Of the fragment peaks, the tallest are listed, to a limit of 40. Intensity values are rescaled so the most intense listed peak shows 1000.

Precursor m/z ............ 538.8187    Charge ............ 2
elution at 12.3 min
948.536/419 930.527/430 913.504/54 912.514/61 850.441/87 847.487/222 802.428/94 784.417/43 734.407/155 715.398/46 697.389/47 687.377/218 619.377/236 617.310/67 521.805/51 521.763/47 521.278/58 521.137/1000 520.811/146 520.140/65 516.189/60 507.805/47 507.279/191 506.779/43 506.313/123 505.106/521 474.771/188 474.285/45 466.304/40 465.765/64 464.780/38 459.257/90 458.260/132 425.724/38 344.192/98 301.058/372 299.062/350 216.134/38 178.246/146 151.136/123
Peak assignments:
b4	458.260
b9^2	465.765
y9^2	474.771
y6	619.377
b7-H2O	697.389
b7	715.398
y7	734.407
b8-H2O	784.417
b8	802.428
y8	847.487
b9-H2O	912.514
b9-NH3	913.504
b9	930.527
y9	948.536
Ranked matches:
* KTIDASVSKK, 99%
Formula: C46H85N13O16 | Error: -0.8 ppm | Share of listed intensity explained: 35% | Backbone bonds with an ion: 7 of 9 | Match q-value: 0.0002 | Source protein: Activating transcription factor 7-interacting protein 1 (ATF7IP, Q6VMQ6) | Position in protein: 938-947 | Precursor neutral mass: 1075.623 Da | Order not shown by the fragments: A5-V7

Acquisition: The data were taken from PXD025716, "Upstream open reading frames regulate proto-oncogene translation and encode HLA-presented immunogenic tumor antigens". Sample species: Homo sapiens. Sample details: material: CD34-enriched hematopoietic progenitor cells from mobilized blood; clinical group: benign (no hematological malignancy); extract: HLA class I peptides (W6/32 immunoaffinity); method: nano-LC-MS/MS, Orbitrap Fusion Lumos, CID, positive. Digestion protocol: none (no protease). Fragmented by CID.